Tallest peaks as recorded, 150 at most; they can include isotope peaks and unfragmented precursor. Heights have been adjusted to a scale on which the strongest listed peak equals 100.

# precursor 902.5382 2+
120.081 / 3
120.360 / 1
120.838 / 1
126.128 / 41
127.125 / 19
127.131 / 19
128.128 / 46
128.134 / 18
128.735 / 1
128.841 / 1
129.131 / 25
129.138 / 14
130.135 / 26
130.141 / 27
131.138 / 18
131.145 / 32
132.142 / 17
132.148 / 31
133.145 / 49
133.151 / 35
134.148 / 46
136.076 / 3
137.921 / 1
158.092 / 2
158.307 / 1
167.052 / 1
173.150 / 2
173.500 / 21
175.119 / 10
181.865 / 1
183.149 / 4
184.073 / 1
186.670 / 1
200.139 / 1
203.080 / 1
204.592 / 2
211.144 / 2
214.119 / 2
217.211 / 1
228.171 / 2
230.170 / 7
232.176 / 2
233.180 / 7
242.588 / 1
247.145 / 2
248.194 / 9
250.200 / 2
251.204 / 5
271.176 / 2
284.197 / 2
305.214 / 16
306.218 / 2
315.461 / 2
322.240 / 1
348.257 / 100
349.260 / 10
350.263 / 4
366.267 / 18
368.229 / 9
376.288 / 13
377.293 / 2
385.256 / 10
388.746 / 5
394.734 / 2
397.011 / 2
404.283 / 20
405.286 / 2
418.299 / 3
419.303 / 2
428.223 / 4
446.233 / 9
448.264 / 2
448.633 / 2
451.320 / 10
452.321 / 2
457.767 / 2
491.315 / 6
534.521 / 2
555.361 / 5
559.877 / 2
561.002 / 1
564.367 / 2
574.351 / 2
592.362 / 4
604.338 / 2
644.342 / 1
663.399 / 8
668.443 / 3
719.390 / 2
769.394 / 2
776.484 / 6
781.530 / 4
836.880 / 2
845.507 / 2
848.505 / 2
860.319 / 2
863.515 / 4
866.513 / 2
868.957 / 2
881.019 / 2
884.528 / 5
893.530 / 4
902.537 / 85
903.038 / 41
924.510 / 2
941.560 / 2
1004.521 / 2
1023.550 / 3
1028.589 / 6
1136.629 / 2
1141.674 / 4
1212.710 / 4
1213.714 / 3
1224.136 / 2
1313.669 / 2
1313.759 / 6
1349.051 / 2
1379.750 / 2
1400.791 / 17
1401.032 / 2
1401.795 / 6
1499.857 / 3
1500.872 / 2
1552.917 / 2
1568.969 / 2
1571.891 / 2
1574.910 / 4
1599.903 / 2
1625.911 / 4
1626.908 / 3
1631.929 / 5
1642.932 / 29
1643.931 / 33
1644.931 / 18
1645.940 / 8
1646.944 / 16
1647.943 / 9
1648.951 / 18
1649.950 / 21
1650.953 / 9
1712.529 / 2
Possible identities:
#1 [TMTpro]-VSTALSC[Carbamidomethyl]LLGLPLR	0.99
Calculated mass: 1803.0613 Da
Bond coverage: 11 of 13
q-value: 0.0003
Protein match: RNA 3'-terminal phosphate cyclase (Rtca, A0A8I6AF49)
Residues: 22-35
Taxon: Rattus norvegicus
Order not fixed by the main ion series: G10-L11, P12-L13
Identified fragments: 126.128: tag reporter, 127.125: tag reporter, 127.131: tag reporter, 128.128: tag reporter, 128.134: tag reporter, 129.131: tag reporter, 129.138: tag reporter, 130.135: tag reporter, 130.141: tag reporter, 131.138: tag reporter, 131.145: tag reporter, 132.142: tag reporter, 132.148: tag reporter, 133.145: tag reporter, 133.151: tag reporter, 134.148: tag reporter, 158.092: y1-NH3, 175.119: y1, 271.176: y2-NH3, 284.197: int. LLG, 305.214: intact tag, 306.218: intact tag 13C, 368.229: y3-NH3, 376.288: a1, 377.293: a1 13C, 385.256: y3, 404.283: b1, 405.286: b1 13C, 491.315: b2, 555.361: y5, 564.367: a3, 574.351: b3-H2O, 592.362: b3, 663.399: b4, 668.443: y6, 776.484: b5, 781.530: y7, 845.507: b6-H2O, 863.515: b6, 893.530: precursor-H2O²⁺, 902.537: precursor²⁺, 903.038: precursor²⁺ 13C, 941.560: y8, 1023.550: b7, 1028.589: y9, 1136.629: b8, 1141.674: y10, 1212.710: y11, 1213.714: y11 13C, 1313.759: y12, 1400.791: y13, 1401.795: y13 13C

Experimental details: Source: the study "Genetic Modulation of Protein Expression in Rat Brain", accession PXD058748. The sample was obtained from Rattus norvegicus. Recorded for this sample: material: whole brain. Proteins were digested with trypsin. Fragment spectra were generated by HCD and measured on Orbitrap Fusion.